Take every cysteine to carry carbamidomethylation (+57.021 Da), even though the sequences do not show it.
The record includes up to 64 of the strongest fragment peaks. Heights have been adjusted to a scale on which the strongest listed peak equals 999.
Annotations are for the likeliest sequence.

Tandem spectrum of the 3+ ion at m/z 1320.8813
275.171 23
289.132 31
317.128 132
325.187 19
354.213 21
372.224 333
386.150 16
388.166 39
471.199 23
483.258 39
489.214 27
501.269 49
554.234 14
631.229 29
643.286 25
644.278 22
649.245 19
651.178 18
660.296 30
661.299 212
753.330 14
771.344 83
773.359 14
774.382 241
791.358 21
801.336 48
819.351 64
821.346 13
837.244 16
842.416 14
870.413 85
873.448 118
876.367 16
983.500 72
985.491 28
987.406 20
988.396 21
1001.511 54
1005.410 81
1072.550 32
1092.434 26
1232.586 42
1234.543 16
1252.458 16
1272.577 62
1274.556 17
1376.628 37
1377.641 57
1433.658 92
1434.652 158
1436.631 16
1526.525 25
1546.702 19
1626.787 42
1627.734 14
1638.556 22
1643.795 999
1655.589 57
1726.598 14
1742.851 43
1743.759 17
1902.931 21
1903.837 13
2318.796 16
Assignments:
275.171  y3
372.224  y4
501.269  y5
661.299  y6
774.382  y7
873.448  y8
1001.511  y9
1072.550  y10
1232.586  y11
660.296  y12++
1376.628  y13
1433.658  y14
1643.795  y16
1742.851  y17
317.128  b3
388.166  b4
489.214  b5
649.245  b6
819.351  b8
876.367  b9
1005.410  b10
1092.434  b11
1252.458  b12
1526.525  b14
1655.589  b15
354.213  y4-H2O
483.258  y5-H2O
643.286  y6-H2O
644.278  y6-NH3
983.500  y9-H2O
1626.787  y16-NH3
471.199  b5-H2O
631.229  b6-H2O
801.336  b8-H2O
987.406  b10-H2O
1638.556  b15-NH3
289.132  a3
791.358  a8
325.187  PLGG internal
1377.641  y13 iso1
1434.652  y14 iso1
Top candidate: CGVATCGLGESCCNESCGVCVPLGGSCAQVICEPAGK (confidence 0.99)
PTMs: only the fixed ones | Elemental formula: C154H254N48O58S8 | Monoisotopic mass: 3959.6167 Da | Precursor error: +1.3 ppm | Share of listed intensity explained: 86% | Bond coverage: 25 of 36 | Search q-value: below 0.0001 | Species: Sordaria macrospora | Observed mass: 3959.622 Da

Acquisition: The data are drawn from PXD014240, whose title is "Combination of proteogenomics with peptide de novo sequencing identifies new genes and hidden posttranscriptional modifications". Origin (species): Sordaria macrospora. Sample details: strain: R19027 (wild type); genotype: wild type; genome: PRJNA391581; material: mycelium; time: 7 days; medium: BMM liquid medium; method: trypsin digestion, pH 8. Digestion of the proteins employed trypsin.